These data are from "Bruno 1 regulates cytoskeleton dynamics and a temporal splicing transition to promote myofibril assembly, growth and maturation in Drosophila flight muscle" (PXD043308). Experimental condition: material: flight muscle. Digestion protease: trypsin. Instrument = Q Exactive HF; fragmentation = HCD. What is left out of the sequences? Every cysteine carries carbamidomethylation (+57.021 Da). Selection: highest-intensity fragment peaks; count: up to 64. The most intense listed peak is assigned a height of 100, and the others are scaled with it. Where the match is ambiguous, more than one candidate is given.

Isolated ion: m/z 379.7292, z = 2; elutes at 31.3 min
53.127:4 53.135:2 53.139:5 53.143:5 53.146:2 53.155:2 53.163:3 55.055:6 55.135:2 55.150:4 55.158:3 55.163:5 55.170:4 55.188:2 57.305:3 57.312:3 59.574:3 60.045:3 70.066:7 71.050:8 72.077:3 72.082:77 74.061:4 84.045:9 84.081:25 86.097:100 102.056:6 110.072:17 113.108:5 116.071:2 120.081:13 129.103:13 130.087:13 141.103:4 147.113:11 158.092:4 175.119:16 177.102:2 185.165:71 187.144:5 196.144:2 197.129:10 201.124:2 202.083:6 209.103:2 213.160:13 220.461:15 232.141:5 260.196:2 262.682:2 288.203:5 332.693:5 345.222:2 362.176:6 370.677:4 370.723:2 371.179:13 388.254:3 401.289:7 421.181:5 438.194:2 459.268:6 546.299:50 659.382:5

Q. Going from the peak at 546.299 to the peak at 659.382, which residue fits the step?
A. The interval measures 113.083 and matches leucine or isoleucine (L/I), residue mass 113.084.

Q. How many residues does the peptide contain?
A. A total of 7 residues.

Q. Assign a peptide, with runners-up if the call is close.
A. VLSNAVR (prob. 95%)

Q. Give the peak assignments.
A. 86.097 immonium L/I, 72.082 immonium V, 185.165 a2+, 546.299 y5+, 175.119 y1+, 213.160 b2+, 202.083 int(SN), 459.268 y4+, 659.382 y6+, 158.092 y1-NH3+, 60.045 immonium S, 201.124 int(LS), 345.222 y3+, 370.723 p-H2O++

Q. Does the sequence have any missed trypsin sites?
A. Missed sites: 0.